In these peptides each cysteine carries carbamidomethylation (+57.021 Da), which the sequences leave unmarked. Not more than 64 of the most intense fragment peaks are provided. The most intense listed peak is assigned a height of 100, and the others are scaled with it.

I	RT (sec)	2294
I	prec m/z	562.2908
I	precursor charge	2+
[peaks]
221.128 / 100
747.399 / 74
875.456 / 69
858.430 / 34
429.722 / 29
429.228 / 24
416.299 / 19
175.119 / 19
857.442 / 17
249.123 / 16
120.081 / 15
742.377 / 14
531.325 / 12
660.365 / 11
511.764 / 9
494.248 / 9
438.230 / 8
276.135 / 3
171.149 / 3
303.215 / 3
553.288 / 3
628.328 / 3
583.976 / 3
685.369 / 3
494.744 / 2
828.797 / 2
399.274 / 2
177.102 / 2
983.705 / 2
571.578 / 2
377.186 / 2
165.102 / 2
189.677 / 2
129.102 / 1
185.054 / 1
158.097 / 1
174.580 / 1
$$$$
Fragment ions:
  120.081 F immonium
  175.119 y1
  221.128 a2
  249.123 b2
  276.135 int FQ
  303.215 y2
  377.186 b3
  399.274 y3-17
  416.299 y3
  429.228 y7-18^2
  429.722 y7-17^2
  438.230 y7^2
  511.764 y8^2
  531.325 y4
  553.288 p-18^2
  660.365 y5
  747.399 y6
  857.442 y7-18
  858.430 y7-17
  875.456 y7
Candidates: {"TFQSEDLKR": 0.99}
PTMs: none; Formula: C48H78N14O17; Theoretical neutral mass: 1122.5669 Da; Precursor mass error: +0.1 ppm; Backbone bonds with an ion: 8 of 8; Protein's organism: Homo sapiens; Measured neutral mass: 1122.567 Da; Order not shown by the fragments: none

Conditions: The analysed material came from Homo sapiens. The fragmentation method was HCD.